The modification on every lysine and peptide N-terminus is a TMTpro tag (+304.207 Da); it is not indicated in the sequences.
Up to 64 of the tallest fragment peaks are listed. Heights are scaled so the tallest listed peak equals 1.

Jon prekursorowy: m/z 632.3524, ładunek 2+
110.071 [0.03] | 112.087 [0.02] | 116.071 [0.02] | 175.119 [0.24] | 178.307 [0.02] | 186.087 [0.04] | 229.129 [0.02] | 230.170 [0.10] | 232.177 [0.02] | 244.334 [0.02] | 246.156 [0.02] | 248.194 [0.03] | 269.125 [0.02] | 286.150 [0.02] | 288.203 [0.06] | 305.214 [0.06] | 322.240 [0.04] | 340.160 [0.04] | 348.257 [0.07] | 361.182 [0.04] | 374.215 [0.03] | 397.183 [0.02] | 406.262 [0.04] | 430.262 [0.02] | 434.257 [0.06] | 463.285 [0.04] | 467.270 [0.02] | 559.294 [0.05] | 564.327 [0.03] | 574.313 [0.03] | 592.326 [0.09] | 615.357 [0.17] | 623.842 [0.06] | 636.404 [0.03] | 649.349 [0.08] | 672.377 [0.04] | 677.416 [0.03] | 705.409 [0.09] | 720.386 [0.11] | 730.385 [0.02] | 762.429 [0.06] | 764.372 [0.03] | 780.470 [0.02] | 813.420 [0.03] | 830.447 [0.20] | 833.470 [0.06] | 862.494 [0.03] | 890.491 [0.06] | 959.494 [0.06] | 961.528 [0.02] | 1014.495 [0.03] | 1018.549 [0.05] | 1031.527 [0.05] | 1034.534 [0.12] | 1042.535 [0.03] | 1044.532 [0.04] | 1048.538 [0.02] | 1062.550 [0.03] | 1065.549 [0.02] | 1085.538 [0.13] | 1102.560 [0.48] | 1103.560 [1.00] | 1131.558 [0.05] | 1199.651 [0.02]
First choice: EGTLGQQAR (near certain)
Chemical formula: C46[13C]7H91N15[15N]2O18 | Precursor error: -0.1 ppm | Matched intensity: 30% | Protein: FHF complex subunit HOOK-interacting protein 1B (Fhip1b, Q3U2I3) | Location: 223-231 | Precursor neutral mass: 1262.690 Da
Ion assignments: y1 (175.119); y2 (246.156); y3 (374.215); y5 (559.294); y6 (672.377); y8 (830.447); b1 (434.257); b3 (592.326); b4 (705.409); b5 (762.429); b6 (890.491); b7 (1018.549); y2-NH3 (229.129); y8-NH3 (813.420); b3-H2O (574.313); a1 (406.262); a2 (463.285); a3 (564.327); a4 (677.416); a6 (862.494); prec-NH3++ (623.842); R-NH3 immonium (112.087); whole tag (305.214)

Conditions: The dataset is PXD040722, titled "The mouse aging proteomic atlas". The sample analysed here came from Mus musculus. Proteins were proteolysed with trypsin. Note that the instrument was Orbitrap Fusion Lumos.